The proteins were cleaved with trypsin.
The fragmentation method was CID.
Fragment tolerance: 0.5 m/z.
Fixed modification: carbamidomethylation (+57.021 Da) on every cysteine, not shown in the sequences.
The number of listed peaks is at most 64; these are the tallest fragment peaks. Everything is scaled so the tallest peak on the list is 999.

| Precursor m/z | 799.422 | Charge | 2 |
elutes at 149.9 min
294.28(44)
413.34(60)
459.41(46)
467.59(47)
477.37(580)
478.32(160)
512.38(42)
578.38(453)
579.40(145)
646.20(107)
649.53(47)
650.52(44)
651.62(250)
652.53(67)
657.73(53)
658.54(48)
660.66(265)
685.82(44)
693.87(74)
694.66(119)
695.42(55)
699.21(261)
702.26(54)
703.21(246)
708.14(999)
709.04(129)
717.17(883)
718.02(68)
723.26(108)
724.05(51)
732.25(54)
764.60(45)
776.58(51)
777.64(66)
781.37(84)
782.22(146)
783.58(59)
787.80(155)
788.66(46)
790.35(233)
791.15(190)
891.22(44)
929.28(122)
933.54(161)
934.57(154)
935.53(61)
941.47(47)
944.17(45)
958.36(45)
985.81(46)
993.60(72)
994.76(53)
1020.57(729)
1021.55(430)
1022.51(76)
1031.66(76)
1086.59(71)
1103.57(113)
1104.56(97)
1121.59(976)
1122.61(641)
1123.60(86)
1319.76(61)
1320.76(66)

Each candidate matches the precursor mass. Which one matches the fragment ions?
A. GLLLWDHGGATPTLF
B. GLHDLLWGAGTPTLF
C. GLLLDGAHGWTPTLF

C fits best. Totals of matched b and y ions: 9 for A, 8 for B and 13 for C.

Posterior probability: 99%
Fragment assignments:
  477.37 y4
  578.38 y5
  764.60 y6
  1086.59 y10
  512.38 b5
  777.64 b8
  1020.57 b10
  1121.59 b11
  1319.76 b13
  660.66 b13^2
  717.17 b14^2
  459.41 y4-18
  1103.57 b11-18
  790.35 prec-18^2
  478.32 y4 iso1
  579.40 y5 iso1
  1021.55 b10 iso1
  1104.56 b11-18 iso1
  1122.61 b11 iso1